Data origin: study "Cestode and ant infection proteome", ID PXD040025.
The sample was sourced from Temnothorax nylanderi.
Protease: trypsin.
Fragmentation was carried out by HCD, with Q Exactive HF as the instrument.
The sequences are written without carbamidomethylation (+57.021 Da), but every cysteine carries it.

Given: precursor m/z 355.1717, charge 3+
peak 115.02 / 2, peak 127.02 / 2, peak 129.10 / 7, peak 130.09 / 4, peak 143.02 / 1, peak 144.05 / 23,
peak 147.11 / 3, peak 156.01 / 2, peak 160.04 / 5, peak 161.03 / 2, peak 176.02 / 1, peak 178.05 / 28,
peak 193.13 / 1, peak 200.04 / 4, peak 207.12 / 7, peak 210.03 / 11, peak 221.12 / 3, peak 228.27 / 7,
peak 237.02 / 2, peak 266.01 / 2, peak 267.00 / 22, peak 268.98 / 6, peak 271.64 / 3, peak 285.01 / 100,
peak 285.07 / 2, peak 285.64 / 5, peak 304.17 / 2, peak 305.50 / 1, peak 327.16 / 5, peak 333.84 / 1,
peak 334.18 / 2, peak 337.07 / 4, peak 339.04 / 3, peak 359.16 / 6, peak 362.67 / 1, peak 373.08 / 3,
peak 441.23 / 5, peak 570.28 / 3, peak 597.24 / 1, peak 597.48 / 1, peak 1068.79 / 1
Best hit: RFHEM(ox)AEK (probable, 90%)
Elemental formula: C45H70N14O14S | Monoisotopic mass: 1062.4917 Da | Backbone bonds with an ion: 5 of 7 | Neutral mass: 1062.493 Da | Residues whose order the peaks leave open: R1-F2, A6-E7
Assigned peaks: y(1) at 147.11 | b(2) at 304.17 | b(3) at 441.23 | b(3) 2+ at 221.12 | b(4) at 570.28 | b(4) 2+ at 285.64 | b(5) 2+ at 359.16 | y(1)-H2O at 129.10 | y(1)-NH3 at 130.09 | parent-CH4SO 3+ at 333.84